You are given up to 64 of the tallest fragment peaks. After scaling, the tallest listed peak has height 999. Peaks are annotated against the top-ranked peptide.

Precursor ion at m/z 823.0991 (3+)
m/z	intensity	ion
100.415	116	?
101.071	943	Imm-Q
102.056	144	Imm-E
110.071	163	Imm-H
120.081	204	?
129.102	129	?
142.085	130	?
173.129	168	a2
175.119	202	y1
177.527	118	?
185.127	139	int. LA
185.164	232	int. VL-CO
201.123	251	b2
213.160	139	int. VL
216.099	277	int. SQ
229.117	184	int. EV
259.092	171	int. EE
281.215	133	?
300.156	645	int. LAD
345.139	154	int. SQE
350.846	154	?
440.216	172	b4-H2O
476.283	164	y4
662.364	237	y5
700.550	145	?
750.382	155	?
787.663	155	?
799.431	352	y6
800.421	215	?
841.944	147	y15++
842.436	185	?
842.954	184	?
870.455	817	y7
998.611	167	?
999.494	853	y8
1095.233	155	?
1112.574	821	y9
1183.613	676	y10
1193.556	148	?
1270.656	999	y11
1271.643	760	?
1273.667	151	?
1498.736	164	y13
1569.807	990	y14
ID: LSQEEVVLADLSALEAHWSTLR (secure, 99%)
PTMs: none | Theoretical neutral mass: 2466.2755 Da | Explained intensity: 75% | Bonds covered: 13 of 21 | Taxon: Homo sapiens | Residues whose order the peaks leave open: L1-S2, Q3-V7, D10-L11, S19-L21

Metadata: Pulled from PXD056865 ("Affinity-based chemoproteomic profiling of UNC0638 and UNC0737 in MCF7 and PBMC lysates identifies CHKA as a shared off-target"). The sample comes from Homo sapiens. The proteins underwent trypsin digestion. MS instrument: Q Exactive. Peaks come from MaxQuant's processed lists, in which most multiply charged fragments are given as 1+.